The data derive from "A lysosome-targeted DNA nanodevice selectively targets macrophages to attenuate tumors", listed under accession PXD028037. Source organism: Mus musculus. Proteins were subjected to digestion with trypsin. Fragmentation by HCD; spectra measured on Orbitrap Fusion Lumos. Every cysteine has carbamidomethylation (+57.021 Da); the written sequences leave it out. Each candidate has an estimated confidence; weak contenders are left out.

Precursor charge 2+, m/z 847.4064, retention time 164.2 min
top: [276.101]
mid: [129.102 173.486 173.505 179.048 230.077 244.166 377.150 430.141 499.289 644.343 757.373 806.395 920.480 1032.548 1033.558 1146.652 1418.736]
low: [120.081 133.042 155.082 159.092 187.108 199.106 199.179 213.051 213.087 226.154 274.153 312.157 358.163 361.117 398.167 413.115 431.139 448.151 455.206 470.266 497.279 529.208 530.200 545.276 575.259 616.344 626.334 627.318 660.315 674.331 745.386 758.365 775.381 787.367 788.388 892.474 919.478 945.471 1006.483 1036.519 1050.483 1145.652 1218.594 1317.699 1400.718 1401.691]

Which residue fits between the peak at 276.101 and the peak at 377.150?
The distance between the peaks is 101.049, which fits the residue mass of threonine (T), 101.048.

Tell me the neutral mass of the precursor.
1692.798 Da, from (m/z − 1.00728) × 2.

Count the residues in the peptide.
The peptide is 15 residues long.

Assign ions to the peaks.
y1 +C = 179.048, y2 +P = 276.101, y3 +T = 377.150, y9 = 1050.483, b5 = 545.276, b6 +V = 644.343, b9 +PGF = 945.471, b11 +SW = 1218.594, b13 +VT = 1418.736, b6-H2O = 626.334, b6-NH3 = 627.318, b13-H2O = 1400.718, b13-NH3 = 1401.691, a6 = 616.344, internal PG = 155.082, internal PD = 213.087, internal PDV = 312.157, internal PGFSWV = 674.331, Imm-F = 120.081, Imm-C(cam) = 133.042, Imm-W = 159.092

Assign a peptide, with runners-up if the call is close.
1. GKFPDVPGFSWVTPC [secure]

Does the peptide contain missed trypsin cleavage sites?
n = 1; after K2.

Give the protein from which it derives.
Arginase-1 (Arg1, Q61176), residues 154 to 168.